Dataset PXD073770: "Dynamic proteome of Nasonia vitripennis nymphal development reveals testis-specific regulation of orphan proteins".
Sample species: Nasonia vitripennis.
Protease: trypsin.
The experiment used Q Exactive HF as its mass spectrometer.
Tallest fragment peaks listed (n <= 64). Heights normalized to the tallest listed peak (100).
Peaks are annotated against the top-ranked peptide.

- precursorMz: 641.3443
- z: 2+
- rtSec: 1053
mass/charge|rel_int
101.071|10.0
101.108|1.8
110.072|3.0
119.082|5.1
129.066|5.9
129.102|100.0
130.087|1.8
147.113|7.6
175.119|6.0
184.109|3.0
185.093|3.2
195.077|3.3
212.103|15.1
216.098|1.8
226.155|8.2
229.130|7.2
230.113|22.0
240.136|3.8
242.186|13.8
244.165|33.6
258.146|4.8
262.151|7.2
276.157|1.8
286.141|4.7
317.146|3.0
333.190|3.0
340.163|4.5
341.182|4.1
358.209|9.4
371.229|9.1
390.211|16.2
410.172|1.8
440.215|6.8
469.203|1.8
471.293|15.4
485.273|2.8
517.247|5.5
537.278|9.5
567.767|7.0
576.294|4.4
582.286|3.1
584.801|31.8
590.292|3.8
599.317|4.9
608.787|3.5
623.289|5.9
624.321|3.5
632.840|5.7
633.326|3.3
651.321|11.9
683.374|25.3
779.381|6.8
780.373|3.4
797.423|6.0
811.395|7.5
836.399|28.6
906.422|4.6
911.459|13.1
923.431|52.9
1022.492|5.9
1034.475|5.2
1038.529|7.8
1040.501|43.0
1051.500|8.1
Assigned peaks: 129.102: y1-H2O, 1040.501: y9, 244.165: y2, 584.801: y10²⁺, 683.374: y6, 390.211: y7-H2O²⁺, 471.293: y4, 212.103: int NP, 242.186: b2, 911.459: y8, 358.209: y3, 371.229: b3, 226.155: y2-H2O, 1038.529: b9, 147.113: y1, 811.395: b7, 440.215: int NPDL, 797.423: y7, 1022.492: y9-H2O, 599.317: b5, 258.146: int KE, 576.294: y10-NH3²⁺, 341.182: y3-NH3, 240.136: int KE-H2O, 582.286: b5-NH3, 184.109: int NP-CO, 485.273: b4, 101.108: immonium K, 130.087: y1-NH3
Leading candidate: IKENNPDLNPK (0.99)
Formula: C55H92N16O19
Error: +1.2 ppm
Intensity explained: 61%
Protein: HMG box domain-containing protein (100114857, A0A7M7G3S8)
Residues: 64-74
Protein's organism: Nasonia vitripennis
Residues the ladder does not order: P6-D7
Likely co-fragmented peptide: GATQSGQNFGASR, 2+, precursor 640.80. Ions: 129.066: b2, 175.119: y1, 230.113: b3, 262.151: y2, 333.190: y3, 537.278: y5, 651.321: y6, 779.381: y7, 836.399: y8, 923.431: y9